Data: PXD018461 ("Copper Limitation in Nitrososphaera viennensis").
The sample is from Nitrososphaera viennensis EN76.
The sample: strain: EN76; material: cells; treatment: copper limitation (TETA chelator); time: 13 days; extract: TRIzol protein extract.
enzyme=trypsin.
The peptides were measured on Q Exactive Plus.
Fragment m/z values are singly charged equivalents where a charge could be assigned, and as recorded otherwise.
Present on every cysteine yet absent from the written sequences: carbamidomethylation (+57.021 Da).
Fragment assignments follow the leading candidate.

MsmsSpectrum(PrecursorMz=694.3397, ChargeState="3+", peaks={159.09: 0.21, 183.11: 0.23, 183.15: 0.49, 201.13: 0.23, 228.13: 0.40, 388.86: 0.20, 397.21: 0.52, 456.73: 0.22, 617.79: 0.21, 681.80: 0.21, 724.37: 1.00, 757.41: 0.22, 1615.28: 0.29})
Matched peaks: y5 724.37 | b2 228.13 | internal PIAD 397.21 | immonium W 159.09
Rank 1: LNPIADWTSEMVWDYIK, uncertain
Observed mass: 2079.997 Da